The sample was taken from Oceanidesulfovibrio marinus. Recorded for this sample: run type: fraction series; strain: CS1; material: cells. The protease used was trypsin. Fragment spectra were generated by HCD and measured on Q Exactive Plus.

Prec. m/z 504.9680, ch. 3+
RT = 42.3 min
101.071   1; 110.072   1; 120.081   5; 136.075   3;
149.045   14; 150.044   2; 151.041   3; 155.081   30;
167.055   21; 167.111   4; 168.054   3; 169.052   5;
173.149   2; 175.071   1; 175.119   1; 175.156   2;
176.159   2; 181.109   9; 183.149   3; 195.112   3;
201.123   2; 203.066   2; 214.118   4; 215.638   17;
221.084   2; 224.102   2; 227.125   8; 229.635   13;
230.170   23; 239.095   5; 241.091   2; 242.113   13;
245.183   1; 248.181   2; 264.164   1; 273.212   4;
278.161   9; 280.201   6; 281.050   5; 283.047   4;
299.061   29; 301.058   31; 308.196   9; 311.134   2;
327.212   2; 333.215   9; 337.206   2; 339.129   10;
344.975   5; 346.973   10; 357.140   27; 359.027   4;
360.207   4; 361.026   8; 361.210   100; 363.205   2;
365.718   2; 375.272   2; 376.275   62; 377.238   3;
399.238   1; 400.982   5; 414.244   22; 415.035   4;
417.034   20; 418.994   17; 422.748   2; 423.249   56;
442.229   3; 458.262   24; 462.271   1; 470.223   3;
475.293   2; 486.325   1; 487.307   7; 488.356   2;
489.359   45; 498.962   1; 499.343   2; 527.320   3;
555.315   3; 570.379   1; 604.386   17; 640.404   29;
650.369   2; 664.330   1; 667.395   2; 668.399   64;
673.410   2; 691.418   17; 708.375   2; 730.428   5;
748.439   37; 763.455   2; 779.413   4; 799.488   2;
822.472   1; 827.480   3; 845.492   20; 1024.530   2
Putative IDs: {"[TMT6plex]-MPPLPGSDLK[TMT6plex]": "firm"}
Formula: C63[13C]8H119N13[15N]2O18S | Precursor mass error: +2.3 ppm | Bonds covered: 9 of 9 | Precursor neutral mass: 1511.882 Da | Order not shown by the fragments: none
Peak annotations:
* 376.275 = y1
* 489.359 = y2
* 245.183 = y2++
* 604.386 = y3
* 691.418 = y4
* 748.439 = y5
* 845.492 = y6
* 423.249 = y6++
* 361.210 = b1
* 458.262 = b2
* 555.315 = b3
* 668.399 = b4
* 822.472 = b6
* 1024.530 = b8
* 673.410 = y4-H2O
* 337.206 = y4-H2O++
* 730.428 = y5-H2O
* 365.718 = y5-H2O++
* 827.480 = y6-H2O
* 414.244 = y6-H2O++
* 333.215 = a1
* 527.320 = a3
* 640.404 = a4
* 498.962 = precursor-H2O+++
* 155.081 = internal PG
* 175.071 = internal SD-CO
* 195.112 = internal PP
* 203.066 = internal SD
* 224.102 = internal PGS-H2O
* 242.113 = internal PGS
* 308.196 = internal PPL
* 357.140 = internal PGSD
* 462.271 = internal PPLPG
* 470.223 = internal PGSDL
* 230.170 = tag ion